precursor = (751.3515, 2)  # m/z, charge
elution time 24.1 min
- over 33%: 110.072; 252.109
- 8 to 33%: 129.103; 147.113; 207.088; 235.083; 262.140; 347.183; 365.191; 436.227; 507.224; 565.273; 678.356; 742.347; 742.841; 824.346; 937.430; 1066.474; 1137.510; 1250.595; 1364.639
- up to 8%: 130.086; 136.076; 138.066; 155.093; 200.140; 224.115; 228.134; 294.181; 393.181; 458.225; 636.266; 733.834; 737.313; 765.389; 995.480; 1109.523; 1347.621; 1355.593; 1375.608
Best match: HNLAELSTENMDK
Posterior probability: 99%
Formula: C61H100N18O24S
Calculated monoisotopic mass: 1500.6879 Da
Mass error: +0.4 ppm
Cleavages seen: 12 of 12
Precursor neutral mass: 1500.688 Da
Peak labels: 110.072 [imm. H]; 129.103 [y1-H2O]; 130.086 [y1-NH3]; 147.113 [y1]; 200.140 [internal-NL-CO]; 224.115 [a2]; 228.134 [internal-NL]; 235.083 [b2-NH3]; 252.109 [b2]; 262.140 [y2]; 347.183 [b3-H2O]; 365.191 [b3]; 393.181 [y3]; 436.227 [b4]; 507.224 [y4]; 565.273 [b5]; 636.266 [y5]; 678.356 [b6]; 737.313 [y6]; 742.347 [precursor-H2O^2+]; 742.841 [precursor-NH3^2+]; 765.389 [b7]; 824.346 [y7]; 937.430 [y8]; 995.480 [b9]; 1066.474 [y9]; 1109.523 [b10]; 1137.510 [y10]; 1250.595 [y11]; 1347.621 [y12-NH3]; 1355.593 [b12]; 1364.639 [y12]

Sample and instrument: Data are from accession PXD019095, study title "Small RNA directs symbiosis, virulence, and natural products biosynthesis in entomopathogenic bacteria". In terms of species, the sample is from Photorhabdus laumondii. Protein cleavage by trypsin. Acquisition instrument: Q Exactive.